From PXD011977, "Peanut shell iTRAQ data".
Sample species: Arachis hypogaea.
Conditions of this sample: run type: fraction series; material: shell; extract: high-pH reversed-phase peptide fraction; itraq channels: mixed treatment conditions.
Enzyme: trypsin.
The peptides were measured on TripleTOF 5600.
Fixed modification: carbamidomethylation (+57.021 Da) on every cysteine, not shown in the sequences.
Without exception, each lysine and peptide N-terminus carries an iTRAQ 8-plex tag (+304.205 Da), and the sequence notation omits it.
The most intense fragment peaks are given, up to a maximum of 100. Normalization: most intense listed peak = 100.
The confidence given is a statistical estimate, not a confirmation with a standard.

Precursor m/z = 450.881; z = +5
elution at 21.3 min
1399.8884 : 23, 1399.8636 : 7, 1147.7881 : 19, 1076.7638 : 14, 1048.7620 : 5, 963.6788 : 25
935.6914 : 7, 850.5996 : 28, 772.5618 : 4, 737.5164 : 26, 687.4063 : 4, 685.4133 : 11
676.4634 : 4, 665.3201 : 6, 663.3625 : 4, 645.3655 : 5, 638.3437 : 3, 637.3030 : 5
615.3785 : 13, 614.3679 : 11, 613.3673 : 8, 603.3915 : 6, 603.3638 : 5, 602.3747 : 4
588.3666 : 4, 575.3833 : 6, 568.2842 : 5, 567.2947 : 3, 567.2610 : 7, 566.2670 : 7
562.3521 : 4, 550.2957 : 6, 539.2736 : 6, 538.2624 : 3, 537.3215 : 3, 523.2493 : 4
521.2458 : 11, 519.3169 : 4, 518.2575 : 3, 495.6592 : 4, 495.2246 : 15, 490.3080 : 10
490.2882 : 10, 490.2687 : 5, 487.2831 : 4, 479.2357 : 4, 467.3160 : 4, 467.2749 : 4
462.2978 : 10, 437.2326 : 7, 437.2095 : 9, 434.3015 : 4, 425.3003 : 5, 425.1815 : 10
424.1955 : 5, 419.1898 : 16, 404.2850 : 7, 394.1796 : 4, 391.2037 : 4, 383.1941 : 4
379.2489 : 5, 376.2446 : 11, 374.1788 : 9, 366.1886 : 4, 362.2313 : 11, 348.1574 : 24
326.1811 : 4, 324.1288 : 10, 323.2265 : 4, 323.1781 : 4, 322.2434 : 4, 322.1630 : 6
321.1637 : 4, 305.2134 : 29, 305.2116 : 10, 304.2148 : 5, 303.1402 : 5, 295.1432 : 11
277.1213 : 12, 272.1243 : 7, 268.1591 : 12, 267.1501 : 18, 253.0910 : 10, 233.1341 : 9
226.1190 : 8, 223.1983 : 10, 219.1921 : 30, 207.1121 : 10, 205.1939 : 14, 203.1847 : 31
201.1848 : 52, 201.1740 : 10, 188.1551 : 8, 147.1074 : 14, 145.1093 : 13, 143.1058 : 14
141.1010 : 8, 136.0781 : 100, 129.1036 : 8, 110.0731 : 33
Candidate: KLLLAHDIASEK (prob. 95%)
Mods: only the fixed ones
Elemental formula: C81[13C]21H176N25[15N]3O27
Calculated mass: 2249.3875 Da
Explained intensity: 18%
Bond coverage: 6 of 11
Stretches of unproven order: H6-D7, I8-K12
Matched peaks:
| m/z | ion |
|---|---|
| 110.07 | immonium H |
| 305.21 | tag ion |
| 562.35 | y2-H2O |
| 737.52 | b1 |
| 850.60 | b2 |
| 935.69 | a3 |
| 963.68 | b3 |
| 1076.76 | b4 |
| 1147.79 | b5 |
| 1399.89 | b7 |